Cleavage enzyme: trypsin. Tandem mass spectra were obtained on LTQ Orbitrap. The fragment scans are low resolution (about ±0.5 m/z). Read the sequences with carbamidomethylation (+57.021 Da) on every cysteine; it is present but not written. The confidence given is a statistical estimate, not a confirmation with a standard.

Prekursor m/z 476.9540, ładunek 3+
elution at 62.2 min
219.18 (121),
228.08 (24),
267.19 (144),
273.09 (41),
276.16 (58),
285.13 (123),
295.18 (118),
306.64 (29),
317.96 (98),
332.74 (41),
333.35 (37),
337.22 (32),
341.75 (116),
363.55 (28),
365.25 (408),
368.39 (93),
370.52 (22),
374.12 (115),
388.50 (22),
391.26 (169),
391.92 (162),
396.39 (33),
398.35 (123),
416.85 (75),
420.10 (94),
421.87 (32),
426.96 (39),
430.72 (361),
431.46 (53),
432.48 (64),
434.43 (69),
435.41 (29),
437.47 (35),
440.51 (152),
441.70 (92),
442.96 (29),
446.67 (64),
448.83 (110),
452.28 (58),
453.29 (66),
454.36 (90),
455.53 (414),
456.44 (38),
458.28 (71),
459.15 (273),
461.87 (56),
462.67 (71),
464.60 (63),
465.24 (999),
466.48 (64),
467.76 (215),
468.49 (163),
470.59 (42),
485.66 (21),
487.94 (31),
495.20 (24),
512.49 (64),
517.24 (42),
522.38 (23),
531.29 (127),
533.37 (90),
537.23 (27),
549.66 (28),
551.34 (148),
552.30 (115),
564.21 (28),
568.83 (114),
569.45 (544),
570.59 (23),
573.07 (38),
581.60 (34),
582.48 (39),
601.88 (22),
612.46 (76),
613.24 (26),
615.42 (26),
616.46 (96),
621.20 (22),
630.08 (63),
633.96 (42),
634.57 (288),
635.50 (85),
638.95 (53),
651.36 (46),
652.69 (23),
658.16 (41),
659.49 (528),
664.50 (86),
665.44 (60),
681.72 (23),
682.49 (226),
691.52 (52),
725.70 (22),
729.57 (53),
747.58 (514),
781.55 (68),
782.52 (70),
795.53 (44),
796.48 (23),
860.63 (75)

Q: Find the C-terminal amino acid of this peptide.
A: Lysine, K.

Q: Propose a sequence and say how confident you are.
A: K(+6)GDILTLLNSTNK(+6)
Confidence: firm

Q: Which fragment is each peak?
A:
267.19 → y2
317.96 → b6²⁺
341.75 → y6²⁺
365.25 → b7-H2O²⁺
368.39 → y3
398.35 → y7²⁺
430.72 → b8²⁺
448.83 → y8²⁺
455.53 → y4
456.44 → y4+i
531.29 → b10²⁺
533.37 → b5
551.34 → y5-H2O
569.45 → y5
570.59 → y5+i
616.46 → b6-H2O
634.57 → b6
635.50 → b6+i
682.49 → y6
747.58 → b7
795.53 → y7
796.48 → y7+i
860.63 → b8

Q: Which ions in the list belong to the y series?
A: y2, y3, y4, y5, y6, y7 and y8.